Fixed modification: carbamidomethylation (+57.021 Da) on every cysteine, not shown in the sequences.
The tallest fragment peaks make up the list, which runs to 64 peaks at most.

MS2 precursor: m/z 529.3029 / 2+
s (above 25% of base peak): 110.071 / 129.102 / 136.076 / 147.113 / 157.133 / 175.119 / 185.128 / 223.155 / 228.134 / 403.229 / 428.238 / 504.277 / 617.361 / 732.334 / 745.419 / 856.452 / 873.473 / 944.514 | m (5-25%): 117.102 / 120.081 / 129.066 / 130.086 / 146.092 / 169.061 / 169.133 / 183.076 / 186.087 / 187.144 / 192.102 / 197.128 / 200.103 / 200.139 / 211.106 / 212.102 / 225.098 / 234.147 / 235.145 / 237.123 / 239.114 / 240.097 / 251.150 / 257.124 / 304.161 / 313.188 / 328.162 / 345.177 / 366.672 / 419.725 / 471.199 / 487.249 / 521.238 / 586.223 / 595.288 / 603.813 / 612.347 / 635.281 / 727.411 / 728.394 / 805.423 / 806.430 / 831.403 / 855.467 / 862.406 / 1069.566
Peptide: LAQQLTVER
Probability correct: 0.99
Runners-up: none found
Modifications: none | Chemical formula: C45H80N14O15 | Calculated mass: 1056.5928 Da | Protein match: Protein Noxp20 (Fam114a1, Q9D281) | Protein's organism: Mus musculus | Measured neutral mass: 1056.591 Da
Fragment assignments: y(6) = 745.419, y(5) = 617.361, y(4) = 504.277, y(7) = 873.473, y(7)-H2O++ = 428.238, a(2) = 157.133, y(1) = 175.119, y(8) = 944.514, y(7)-NH3 = 856.452, b(2) = 185.128, y(3) = 403.229, y(6)-NH3 = 728.394, y(2) = 304.161, internal-AQ = 200.103, b(3) = 313.188, y(6)-H2O = 727.411, internal-QQ = 257.124, y(7)-H2O = 855.467, y(4)-NH3 = 487.249, internal-AQQ = 328.162

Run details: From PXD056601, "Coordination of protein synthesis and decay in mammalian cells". The biological material was derived from Mus musculus. The protein sample was treated with trypsin for digestion. The instrument was Orbitrap Exploris 480, and the fragmentation method was HCD.